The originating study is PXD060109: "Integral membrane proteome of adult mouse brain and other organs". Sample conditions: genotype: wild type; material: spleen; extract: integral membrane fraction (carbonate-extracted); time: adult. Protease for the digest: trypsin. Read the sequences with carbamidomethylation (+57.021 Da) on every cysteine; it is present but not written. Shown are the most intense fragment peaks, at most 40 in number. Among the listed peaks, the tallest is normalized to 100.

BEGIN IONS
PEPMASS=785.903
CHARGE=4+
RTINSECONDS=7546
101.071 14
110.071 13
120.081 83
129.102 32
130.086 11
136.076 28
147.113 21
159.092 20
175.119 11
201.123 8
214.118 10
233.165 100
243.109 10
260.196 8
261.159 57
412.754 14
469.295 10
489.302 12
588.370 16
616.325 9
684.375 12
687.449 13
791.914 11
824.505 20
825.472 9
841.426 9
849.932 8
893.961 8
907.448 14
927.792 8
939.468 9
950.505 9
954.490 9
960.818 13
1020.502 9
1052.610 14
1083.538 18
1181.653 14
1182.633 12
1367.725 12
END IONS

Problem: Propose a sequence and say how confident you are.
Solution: FIVNQEEKLNLDDSQWEDIHVVTGALK
Confidence: very high, 99%
Not ruled out: none close

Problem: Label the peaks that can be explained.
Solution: 147.113 y1 | 260.196 y2 | 489.302 y5 | 588.370 y6 | 687.449 y7 | 824.505 y8 | 412.754 y8^2+ | 469.295 y9^2+ | 1052.610 y10 | 1181.653 y11 | 1367.725 y12 | 684.375 y12^2+ | 791.914 y14^2+ | 1020.502 y18^2+ | 927.792 y24^3+ | 960.818 y25^3+ | 261.159 b2 | 129.102 y1-H2O | 130.086 y1-NH3 | 954.490 y17-H2O^2+ | 233.165 a2 | 201.123 internal-VT | 214.118 internal-VN | 243.109 internal-NQ | 101.071 imm. Q | 110.071 imm. H | 120.081 imm. F | 159.092 imm. W

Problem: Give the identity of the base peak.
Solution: m/z 233.165: a2, the first 2 residues (FI), charge 1+, minus CO.

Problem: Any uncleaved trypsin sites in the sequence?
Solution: 1 altogether: after K8.

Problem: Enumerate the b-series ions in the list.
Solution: b2.